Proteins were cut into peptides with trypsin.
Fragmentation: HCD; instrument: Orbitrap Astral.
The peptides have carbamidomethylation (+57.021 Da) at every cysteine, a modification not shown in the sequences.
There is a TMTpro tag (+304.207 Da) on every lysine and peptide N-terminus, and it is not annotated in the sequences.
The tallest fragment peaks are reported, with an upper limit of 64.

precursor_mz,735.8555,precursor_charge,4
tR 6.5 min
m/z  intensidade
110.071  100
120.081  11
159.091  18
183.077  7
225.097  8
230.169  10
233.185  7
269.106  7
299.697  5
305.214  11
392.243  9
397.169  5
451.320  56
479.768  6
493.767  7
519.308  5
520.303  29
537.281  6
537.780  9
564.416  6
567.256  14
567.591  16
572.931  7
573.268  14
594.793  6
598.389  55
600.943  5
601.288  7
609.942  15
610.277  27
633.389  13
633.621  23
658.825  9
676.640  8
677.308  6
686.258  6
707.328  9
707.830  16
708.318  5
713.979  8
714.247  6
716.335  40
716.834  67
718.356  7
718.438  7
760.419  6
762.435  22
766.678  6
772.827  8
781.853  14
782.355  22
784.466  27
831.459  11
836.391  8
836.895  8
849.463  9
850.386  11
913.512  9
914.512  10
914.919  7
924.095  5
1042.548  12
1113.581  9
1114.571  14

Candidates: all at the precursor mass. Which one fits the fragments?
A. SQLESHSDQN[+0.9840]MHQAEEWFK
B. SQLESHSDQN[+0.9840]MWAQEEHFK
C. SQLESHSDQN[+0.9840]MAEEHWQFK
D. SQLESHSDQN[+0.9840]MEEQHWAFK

Answer: A

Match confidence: highly likely, 95%
Interpreted peaks: 110.07 = imm. H; 120.08 = imm. F; 159.09 = imm. W; 225.10 = int. SH; 269.11 = int. MH; 299.70 = y2^2+; 305.21 = intact tag; 392.24 = b1; 451.32 = y1; 493.77 = b6^2+; 520.30 = b2; 537.28 = b7^2+; 567.26 = b12^3+; 567.59 = b12^3+ isotope; 594.79 = b8^2+; 598.39 = y2; 609.94 = b13^3+; 610.28 = b13^3+ isotope; 633.39 = b3; 633.62 = b14^3+; 658.83 = b9^2+; 676.64 = b15^3+; 707.33 = b10-H2O^2+; 707.83 = b10-NH3^2+; 716.34 = b10^2+; 716.83 = b10^2+ isotope; 762.44 = b4; 781.85 = b11^2+; 782.36 = b11^2+ isotope; 784.47 = y3; 831.46 = b5-H2O; 849.46 = b5; 850.39 = b12^2+; 913.51 = y4; 914.51 = y4 isotope; 1042.55 = y5; 1113.58 = y6